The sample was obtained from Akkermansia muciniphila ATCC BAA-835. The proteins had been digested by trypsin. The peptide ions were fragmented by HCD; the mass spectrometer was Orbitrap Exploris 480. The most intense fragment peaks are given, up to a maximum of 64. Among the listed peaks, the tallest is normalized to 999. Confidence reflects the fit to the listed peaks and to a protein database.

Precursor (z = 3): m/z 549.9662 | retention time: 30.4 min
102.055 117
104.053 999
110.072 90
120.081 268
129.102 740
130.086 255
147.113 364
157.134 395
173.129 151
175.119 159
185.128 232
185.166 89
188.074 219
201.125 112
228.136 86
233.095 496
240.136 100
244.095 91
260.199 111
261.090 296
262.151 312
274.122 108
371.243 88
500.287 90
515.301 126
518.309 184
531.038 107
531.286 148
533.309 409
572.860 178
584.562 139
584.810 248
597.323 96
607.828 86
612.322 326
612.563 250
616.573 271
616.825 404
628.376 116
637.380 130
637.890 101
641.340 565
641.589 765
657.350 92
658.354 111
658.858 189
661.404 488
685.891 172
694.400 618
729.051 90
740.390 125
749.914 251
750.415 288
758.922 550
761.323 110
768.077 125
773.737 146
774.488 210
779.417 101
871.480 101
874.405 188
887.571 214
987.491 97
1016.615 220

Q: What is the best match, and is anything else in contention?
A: MENEKELIKSWLK 99%

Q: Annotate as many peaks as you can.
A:
  104.053 imm. M
  129.102 y1-H2O
  694.400 y11^2
  758.922 y12^2
  233.095 a2
  661.404 y5
  533.309 y4
  147.113 y1
  261.090 b2
  750.415 y12-NH3^2
  130.086 y1-NH3
  749.914 y12-H2O^2
  1016.615 y8
  887.571 y7
  774.488 y6
  874.405 b7
  572.860 y9^2
  685.891 y11-NH3^2
  637.380 y10^2
  515.301 y4-H2O
  102.055 imm. E
  628.376 y10-H2O^2
  260.199 y2
  987.491 b8
  244.095 int. EN

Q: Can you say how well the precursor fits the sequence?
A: By calculation the m/z is 549.9640, which means an error of +4.0 ppm.

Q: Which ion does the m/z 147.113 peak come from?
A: The peak at m/z 147.113 belongs to y1, i.e. the last residue (K), charge 1+.

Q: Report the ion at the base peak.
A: The m/z 104.053 peak is imm. M, meaning the immonium ion of methionine.

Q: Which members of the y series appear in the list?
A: y1, y2, y4, y5, y6, y7, y8, y9, y10, y11 and y12.